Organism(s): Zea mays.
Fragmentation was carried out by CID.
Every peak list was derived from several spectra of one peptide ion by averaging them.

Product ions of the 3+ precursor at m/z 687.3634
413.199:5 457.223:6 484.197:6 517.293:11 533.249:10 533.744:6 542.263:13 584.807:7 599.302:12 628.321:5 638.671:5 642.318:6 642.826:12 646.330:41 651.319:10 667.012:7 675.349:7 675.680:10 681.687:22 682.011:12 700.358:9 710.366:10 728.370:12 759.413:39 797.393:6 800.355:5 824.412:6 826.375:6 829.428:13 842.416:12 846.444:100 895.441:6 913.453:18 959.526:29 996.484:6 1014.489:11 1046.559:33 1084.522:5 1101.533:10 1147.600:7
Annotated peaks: y4 517.293; y5 +E 646.330; y6 +L 759.413; y7 +S 846.444; y8 +I 959.526; y9 +S 1046.559; y10 +T 1147.600; b6 728.370; b7 +N 842.416; b8 +A 913.453; b8^2 457.223; b9 +T 1014.489; b10 +S 1101.533; b12^2 +IS 651.319; y5-H2O 628.321; y7-NH3 829.428; b4-H2O 484.197; b6-H2O 710.366; b7-H2O 824.412; b7-NH3^2 413.199; b8-H2O 895.441; b9-H2O 996.484; b10-H2O^2 542.263; b11-NH3^2 599.302; b12-H2O^2 642.318; p-NH3^3 681.687; p-NH3^3 13C 682.011
Proposed sequence: EKEN(+0.98)LINATSISLEQLEK
Estimated confidence: 0.99
Competing matches: none
Elemental formula: C88H150N22O34
Calculated mass: 2059.0685 Da
Intensity explained: 83%
Bond coverage: 9 of 17
Organism: Zea mays